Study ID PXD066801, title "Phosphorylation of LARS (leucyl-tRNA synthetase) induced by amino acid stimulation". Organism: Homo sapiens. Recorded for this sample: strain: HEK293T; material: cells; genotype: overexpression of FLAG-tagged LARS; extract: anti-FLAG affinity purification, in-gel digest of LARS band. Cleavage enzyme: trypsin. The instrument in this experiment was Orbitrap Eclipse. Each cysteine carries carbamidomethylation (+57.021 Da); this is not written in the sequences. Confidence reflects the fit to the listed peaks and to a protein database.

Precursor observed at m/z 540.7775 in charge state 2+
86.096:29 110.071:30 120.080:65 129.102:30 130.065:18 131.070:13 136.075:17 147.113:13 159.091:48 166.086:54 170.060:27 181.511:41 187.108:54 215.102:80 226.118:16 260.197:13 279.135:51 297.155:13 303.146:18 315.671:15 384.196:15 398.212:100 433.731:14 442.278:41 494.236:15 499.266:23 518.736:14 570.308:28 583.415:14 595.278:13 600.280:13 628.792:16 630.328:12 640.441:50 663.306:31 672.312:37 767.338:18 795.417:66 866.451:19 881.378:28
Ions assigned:
mz,ion
166.086,y1
303.146,y2
499.266,y4
570.308,y5
795.417,y7
398.212,y7 2+
866.451,y8
433.731,y8 2+
215.102,b2
187.108,a2
226.118,internal PQ
297.155,internal APQ
110.071,imm. H
120.080,imm. F
Call: DVAPQAPVHF
How sure: high
Mods: none | Elemental formula: C50H73N13O14 | Theoretical neutral mass: 1079.5400 Da | Explained intensity: 48% | Cleavages seen: 6 of 9 | Protein: Adenosine 5'-monophosphoramidase HINT2 (HINT2, Q9BX68) | Protein positions: 80-89 | Organism: Homo sapiens | Precursor neutral mass: 1079.540 Da | Order not fixed by the main ion series: D1-V2, P4-Q5, P7-V8